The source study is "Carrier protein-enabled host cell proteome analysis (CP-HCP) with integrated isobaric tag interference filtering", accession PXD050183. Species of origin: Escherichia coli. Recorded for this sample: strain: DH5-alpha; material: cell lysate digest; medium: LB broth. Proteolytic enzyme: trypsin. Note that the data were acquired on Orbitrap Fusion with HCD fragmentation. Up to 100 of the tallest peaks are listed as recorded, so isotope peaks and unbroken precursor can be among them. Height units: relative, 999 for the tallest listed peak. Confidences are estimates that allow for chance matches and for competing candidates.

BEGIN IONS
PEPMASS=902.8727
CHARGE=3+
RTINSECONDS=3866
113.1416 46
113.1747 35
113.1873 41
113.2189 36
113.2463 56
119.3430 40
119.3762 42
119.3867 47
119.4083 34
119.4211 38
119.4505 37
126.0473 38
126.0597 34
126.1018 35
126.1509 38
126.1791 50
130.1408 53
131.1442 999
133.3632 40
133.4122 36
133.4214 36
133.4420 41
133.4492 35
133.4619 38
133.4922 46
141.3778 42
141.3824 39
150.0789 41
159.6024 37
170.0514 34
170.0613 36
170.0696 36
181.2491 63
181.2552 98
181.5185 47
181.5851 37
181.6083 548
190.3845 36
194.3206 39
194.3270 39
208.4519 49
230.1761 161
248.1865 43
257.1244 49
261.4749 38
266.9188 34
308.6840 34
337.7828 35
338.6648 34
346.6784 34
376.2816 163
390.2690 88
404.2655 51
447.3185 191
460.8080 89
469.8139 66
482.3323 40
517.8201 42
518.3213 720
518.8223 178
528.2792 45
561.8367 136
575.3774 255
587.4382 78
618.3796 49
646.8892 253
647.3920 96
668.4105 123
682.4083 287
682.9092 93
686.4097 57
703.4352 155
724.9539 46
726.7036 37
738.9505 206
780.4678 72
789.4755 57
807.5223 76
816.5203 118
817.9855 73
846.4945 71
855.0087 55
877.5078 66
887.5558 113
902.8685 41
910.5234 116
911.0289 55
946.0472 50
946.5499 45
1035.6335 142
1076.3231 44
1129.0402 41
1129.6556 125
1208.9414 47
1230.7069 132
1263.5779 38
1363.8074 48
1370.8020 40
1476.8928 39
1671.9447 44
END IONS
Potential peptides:
1. [+229.1629]-K[+229.1629]GYIN[+0.9840]SLGALTGGQALQQAK[+229.1629] - 99%
Mods: a TMT 6/10/11-plex tag on the N-terminus, a TMT 6/10/11-plex tag on K1, deamidation on N5 and a TMT 6/10/11-plex tag on K20 | Formula: C112[13C]12H207N28[15N]3O35 | Calculated monoisotopic mass: 2705.5685 Da | Mass error: +10.3 ppm | Matched intensity: 62% | Cleavages seen: 18 of 19 | From protein: Isocitrate lyase (aceA, P0A9G6) | Species: Escherichia coli
Peak assignments: 131.1442 reporter, 518.3213 b5++, 682.4083 b9++, 575.3774 y3, 646.8892 b8++, 738.9505 b10++, 447.3185 y2, 518.8223 b5++ M+1, 376.2816 y1, 703.4352 y4, 1035.6335 b5, 561.8367 b6++, 1230.7069 y10, 1129.6556 y9, 816.5203 y5, 910.5234 b14++, 887.5558 y6, 647.3920 b8++ M+1, 682.9092 b9++ M+1, 460.8080 b4++, 587.4382 b1, 807.5223 b3, 817.9855 b12++, 780.4678 b11-H2O++, 846.4945 b13++, 686.4097 y4-NH3, 789.4755 b11++, 911.0289 b14++ M+1, 130.1408 reporter, 404.2655 b3++, 946.0472 b15++, 618.3796 b7++, 257.1244 internal QQ, 1363.8074 b9, 946.5499 b15++ M+1, 902.8685 prec+++, 1476.8928 b10